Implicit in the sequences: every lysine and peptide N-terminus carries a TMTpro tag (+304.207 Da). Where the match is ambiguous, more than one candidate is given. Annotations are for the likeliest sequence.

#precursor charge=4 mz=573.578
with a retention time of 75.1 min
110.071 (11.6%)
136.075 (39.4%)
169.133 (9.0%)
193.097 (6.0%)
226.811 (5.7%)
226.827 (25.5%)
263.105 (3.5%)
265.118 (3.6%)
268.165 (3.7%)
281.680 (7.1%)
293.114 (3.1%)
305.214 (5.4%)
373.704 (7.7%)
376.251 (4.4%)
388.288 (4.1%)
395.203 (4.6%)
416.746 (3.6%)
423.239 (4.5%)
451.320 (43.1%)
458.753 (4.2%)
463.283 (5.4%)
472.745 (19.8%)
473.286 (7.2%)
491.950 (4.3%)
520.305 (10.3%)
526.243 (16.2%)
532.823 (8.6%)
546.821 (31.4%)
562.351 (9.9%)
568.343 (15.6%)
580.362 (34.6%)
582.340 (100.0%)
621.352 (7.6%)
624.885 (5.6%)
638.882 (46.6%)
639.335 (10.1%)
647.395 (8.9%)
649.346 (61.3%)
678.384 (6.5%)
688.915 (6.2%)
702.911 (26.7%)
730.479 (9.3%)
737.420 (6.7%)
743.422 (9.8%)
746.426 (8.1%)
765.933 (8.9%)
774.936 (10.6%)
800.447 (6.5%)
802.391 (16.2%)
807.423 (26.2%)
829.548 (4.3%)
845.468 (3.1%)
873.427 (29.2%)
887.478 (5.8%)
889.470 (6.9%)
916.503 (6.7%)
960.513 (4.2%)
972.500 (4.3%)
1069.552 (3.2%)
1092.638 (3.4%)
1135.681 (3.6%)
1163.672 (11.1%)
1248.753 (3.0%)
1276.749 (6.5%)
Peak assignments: 136.075 = Imm-Y, 265.118 = int. YE-CO, 281.680 = y2-H2O++, 293.114 = int. YE, 305.214 = intact tag, 416.746 = b4++, 451.320 = y1, 473.286 = b5++, 546.821 = b6++, 562.351 = y2-H2O, 580.362 = y2, 582.340 = b7++, 638.882 = b8++, 702.911 = b9++, 737.420 = b10-H2O++, 743.422 = y3, 746.426 = b10++, 765.933 = b11-H2O++, 774.936 = b11++, 800.447 = y4, 887.478 = y5, 1092.638 = b6, 1135.681 = a7, 1163.672 = b7, 1248.753 = a8, 1276.749 = b8
Rank 1: IREEIFALQSGYEK (prob. 0.99)
Modifications: only the fixed ones
Bonds covered: 10 of 13
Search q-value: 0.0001
Source protein: Uncharacterized protein (Bd2356, Q6MKN2)
Residues: 305-318
Species: Bdellovibrio bacteriovorus
Order taken from the database: I1-E4
Further peaks fit a co-eluting peptide: ASGEPVAYIMGYR/3 at m/z 573.30, with 395.203 = y3, 463.283 = b2, 520.305 = b3, 526.243 = y4, 649.346 = b4, 802.391 = y6, 845.468 = b6, 873.427 = y7, 916.503 = b7, 972.500 = y8, 1069.552 = y9

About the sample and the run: The sample was prepared from Bdellovibrio bacteriovorus HD100. Recorded for this sample: strain: HD100 and K-12 MG1655; material: cell pellet; genotype: wild type; medium: Ca/HEPES buffer. Digestion: trypsin. Instrument used: Orbitrap Fusion Lumos.